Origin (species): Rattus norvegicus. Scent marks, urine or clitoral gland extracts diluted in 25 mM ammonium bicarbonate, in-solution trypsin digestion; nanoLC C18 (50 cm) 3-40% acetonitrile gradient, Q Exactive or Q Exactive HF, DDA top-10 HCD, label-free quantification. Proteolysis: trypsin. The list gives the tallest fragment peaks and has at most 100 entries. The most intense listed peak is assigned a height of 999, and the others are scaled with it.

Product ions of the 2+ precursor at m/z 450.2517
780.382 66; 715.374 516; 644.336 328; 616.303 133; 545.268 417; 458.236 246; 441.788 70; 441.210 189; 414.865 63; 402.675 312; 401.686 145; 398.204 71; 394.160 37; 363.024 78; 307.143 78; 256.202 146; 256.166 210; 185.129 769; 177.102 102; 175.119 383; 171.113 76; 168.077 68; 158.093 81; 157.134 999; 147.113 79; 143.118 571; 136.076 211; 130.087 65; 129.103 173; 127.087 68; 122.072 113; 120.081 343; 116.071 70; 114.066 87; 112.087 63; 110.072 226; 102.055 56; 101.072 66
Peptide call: ALAVSPGER - 99%
Formula: C38H66N12O13
Monoisotopic mass: 898.4872 Da
Precursor mass error: +1.8 ppm
Backbone bonds with an ion: 5 of 8
Peptide ends: one end was not made by the enzyme
Peak labels:
| m/z | ion |
|---|---|
| 175.12 | y1 +R |
| 458.24 | y4 +PGE |
| 545.27 | y5 +S |
| 644.34 | y6 +V |
| 715.37 | y7 +A |
| 185.13 | b2 +AL |
| 256.17 | b3 +A |
| 158.09 | y1-NH3 |
| 441.21 | y4-NH3 |
| 157.13 | a2 |
| 143.12 | int. AV-CO |
| 171.11 | int. AV |
| 102.06 | Imm-E |
| 112.09 | Imm-R-NH3 |